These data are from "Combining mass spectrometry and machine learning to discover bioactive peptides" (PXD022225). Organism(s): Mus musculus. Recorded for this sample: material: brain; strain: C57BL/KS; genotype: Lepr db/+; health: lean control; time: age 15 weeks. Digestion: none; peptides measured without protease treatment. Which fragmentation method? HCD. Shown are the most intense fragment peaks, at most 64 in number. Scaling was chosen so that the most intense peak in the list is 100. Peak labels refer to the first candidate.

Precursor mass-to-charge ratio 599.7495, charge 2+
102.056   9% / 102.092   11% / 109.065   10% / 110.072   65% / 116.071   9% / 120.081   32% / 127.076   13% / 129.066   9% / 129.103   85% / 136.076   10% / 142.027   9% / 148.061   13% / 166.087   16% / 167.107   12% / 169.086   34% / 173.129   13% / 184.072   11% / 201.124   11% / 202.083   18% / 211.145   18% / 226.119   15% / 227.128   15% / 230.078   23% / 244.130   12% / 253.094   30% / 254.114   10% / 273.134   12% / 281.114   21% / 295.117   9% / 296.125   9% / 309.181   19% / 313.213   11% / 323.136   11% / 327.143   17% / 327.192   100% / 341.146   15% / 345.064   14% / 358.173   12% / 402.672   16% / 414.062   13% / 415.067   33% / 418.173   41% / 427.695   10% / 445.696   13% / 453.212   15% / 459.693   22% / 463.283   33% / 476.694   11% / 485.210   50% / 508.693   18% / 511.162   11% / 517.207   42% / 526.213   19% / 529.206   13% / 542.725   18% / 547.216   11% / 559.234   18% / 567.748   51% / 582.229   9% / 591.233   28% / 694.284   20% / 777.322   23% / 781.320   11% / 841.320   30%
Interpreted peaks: y1 at 166.087; y2 at 281.114; y3 at 418.173; y4 at 547.216; y5 at 694.284; y6 at 841.320; y7(2+) at 485.210; y8(2+) at 542.725; b2 at 230.078; b3 at 358.173; b6 at 781.320; b7(2+) at 459.693; b8(2+) at 517.207; y4-18 at 529.206; y6-64 at 777.322; y7-64(2+) at 453.212; y7-17(2+) at 476.694; b3-17 at 341.146; b8-17(2+) at 508.693; a2 at 202.083; precursor-64(2+) at 567.748; precursor-17(2+) at 591.233; imm(E) at 102.056; imm(H) at 110.072; imm(F) at 120.081
Suggested sequence: NDKM[+15.9949]FEHDF (very strong)
Mods: oxidation on M4 | Formula: C52H71N13O18S | Calculated monoisotopic mass: 1197.4761 Da | Mass error: +7.0 ppm | Intensity explained: 46% | Bond coverage: 8 of 8 | Measured neutral mass: 1197.484 Da